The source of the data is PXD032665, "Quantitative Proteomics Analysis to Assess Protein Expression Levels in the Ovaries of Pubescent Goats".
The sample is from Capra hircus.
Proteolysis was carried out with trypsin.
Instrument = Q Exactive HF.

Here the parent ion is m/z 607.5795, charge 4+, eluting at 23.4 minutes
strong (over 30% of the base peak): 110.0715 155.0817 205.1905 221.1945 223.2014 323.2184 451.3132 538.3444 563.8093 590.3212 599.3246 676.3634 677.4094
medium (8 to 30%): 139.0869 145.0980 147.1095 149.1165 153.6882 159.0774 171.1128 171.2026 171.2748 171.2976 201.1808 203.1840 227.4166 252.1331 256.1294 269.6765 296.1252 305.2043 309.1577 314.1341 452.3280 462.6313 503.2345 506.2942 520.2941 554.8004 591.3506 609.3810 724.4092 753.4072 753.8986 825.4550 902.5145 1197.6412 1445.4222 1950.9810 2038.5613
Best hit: (itraq8)-TATVPQHSAPGPGPTDASK(itraq8)
Conf.: 99%
Chemical formula: C91[13C]14H171N29[15N]2O34; Theoretical neutral mass: 2426.3015 Da; Mass error: -5.2 ppm; Backbone bonds with an ion: 13 of 18; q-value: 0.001; Protein: Filamin A (FLNA, A0A452E7C9); Protein positions: 2541-2559; Neutral mass: 2426.289 Da; Order not fixed by the main ion series: T1-A2, T3-V4, P5-Q6, P10-G11, P12-G13
Peak assignments:
imm H	110.0715
int. PG	155.0817
int. PGP	252.1331
int. SAP	256.1294
y2++	269.6765
int. PTD	314.1341
y1	451.3132
b7++	520.2941
y2	538.3444
b8-H2O++	554.8004
b8++	563.8093
b9-H2O++	590.3212
b9++	599.3246
y3	609.3810
b11++	676.3634
b4	677.4094
y4	724.4092
b13++	753.4072
y5	825.4550
b6	902.5145
b9	1197.6412
y17	1950.9810